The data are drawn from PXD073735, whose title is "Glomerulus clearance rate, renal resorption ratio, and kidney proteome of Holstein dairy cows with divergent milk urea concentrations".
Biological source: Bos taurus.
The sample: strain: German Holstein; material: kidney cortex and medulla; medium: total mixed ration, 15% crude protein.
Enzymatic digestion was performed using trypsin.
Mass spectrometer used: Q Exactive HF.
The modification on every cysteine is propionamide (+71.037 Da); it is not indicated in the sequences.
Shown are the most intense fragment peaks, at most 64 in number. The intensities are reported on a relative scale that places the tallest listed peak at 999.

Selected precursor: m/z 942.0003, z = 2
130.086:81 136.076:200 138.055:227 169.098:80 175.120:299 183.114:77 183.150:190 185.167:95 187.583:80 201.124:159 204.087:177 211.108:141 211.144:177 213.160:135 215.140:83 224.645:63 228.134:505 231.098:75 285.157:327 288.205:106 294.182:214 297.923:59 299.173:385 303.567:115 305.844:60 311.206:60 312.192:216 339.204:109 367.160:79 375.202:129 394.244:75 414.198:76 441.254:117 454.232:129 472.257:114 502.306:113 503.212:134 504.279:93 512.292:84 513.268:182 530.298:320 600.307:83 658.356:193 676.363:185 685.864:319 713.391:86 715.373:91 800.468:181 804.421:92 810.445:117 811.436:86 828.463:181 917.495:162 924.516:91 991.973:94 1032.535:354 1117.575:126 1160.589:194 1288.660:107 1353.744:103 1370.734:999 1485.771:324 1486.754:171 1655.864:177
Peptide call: VQGLDPLQDLQSTLAER
P(correct): 0.99
Share of listed intensity explained: 54%; Bond coverage: 11 of 16; Measured neutral mass: 1881.986 Da; Residues the ladder does not order: V1-Q2, P6-L7, S12-L14, A15-E16
Annotated peaks: y1 175.120 | y3 375.202 | y6 676.363 | y7 804.421 | y8 917.495 | y9 1032.535 | y10 1160.589 | y12 1370.734 | y12 2+ 685.864 | y13 1485.771 | y15 1655.864 | b2 228.134 | b3 285.157 | b5 513.268 | y6-H2O 658.356 | b2-NH3 211.108 | internal PL-CO 183.150 | internal PL 211.144 | internal TL 215.140 | internal QGL 299.173 | internal PLQ 339.204 | internal QGLD 414.198 | internal DPLQ 454.232